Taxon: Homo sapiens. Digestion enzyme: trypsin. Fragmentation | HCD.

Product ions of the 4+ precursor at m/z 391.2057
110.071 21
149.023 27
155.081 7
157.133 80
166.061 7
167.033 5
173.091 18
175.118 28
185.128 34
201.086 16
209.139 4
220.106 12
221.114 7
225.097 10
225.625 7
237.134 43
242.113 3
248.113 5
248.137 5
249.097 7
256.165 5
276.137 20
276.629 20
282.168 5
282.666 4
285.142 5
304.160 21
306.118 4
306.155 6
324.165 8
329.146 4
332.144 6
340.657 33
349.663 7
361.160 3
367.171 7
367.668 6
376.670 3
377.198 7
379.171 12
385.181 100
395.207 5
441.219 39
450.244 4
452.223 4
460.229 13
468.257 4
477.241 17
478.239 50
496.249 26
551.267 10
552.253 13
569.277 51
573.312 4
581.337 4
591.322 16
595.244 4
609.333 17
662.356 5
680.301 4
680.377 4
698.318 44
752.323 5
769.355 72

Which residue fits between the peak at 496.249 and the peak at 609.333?
Between the peaks lies a gap of 113.084, matching leucine or isoleucine (L/I), for which the residue mass is 113.084.

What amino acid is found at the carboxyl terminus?
R (arginine).

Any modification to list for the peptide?
No modifications to list.

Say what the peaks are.
175.118 y1 +R; 304.160 y2 +E; 441.219 y3 +H; 221.114 y3 2+; 569.277 y4 +Q; 285.142 y4 2+; 698.318 y5 +E; 349.663 y5 2+; 769.355 y6 +A; 385.181 y6 2+; 477.241 y8 2+ +AI; 237.134 b2 +VH; 324.165 b3 +S; 496.249 b5 +AT; 609.333 b6 +L; 551.267 y4-H2O; 552.253 y4-NH3; 276.137 y4-H2O 2+; 276.629 y4-NH3 2+; 340.657 y5-H2O 2+; 752.323 y6-NH3; 376.670 y6-NH3 2+; 306.155 b3-H2O; 478.239 b5-H2O; 591.322 b6-H2O; 662.356 b7-H2O; 209.139 a2; 468.257 a5; 581.337 a6; 155.081 internal AT-H2O; 157.133 internal LA-CO; 173.091 internal AT; 185.128 internal LA; 201.086 internal AE; 225.097 internal HS; 256.165 internal AIA; 329.146 internal AEQ; 110.071 Imm-H

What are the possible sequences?
VHSATLAIAEQHER, 99%

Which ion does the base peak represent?
The peak at m/z 385.181 is the ion y6 2+, which here means the last 6 residues (AEQHER), charge 2+.